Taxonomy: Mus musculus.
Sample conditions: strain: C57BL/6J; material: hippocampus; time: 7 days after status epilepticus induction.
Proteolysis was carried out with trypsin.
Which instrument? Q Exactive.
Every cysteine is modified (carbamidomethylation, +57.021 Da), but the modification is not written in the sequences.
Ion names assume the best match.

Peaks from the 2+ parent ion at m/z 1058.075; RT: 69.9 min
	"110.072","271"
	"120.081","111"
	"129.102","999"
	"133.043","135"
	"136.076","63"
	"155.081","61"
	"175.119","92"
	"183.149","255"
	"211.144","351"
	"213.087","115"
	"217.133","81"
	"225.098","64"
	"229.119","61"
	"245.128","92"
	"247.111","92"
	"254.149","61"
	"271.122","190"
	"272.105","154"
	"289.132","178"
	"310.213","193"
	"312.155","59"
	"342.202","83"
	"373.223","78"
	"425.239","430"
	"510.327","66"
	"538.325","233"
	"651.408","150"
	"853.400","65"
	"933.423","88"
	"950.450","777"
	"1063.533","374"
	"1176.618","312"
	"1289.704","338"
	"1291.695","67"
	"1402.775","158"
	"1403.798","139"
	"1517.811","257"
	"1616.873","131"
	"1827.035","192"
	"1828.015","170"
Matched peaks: y1 (175.119); y7 (853.400); y8 (950.450); y9 (1063.533); y10 (1176.618); y11 (1289.704); y12 (1402.775); y13 (1517.811); y14 (1616.873); b2 (289.132); y8-NH3 (933.423); b2-H2O (271.122); b2-NH3 (272.105); a1 (133.043); internal PG (155.081); internal PL-CO (183.149); internal PL (211.144); internal DI (229.119); internal PLV (310.213); internal DIL (342.202); internal PLVD (425.239); internal PLVDI (538.325); internal PLVDIL (651.408); Y immonium (136.076)
Top candidate: CKPLVDILILPGYVQACR (0.98)
Elemental formula: C95H159N25O25S2 | Matched intensity: 66% | Bonds covered: 10 of 17 | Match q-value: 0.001 | Taxon: Mus musculus | Observed mass: 2114.135 Da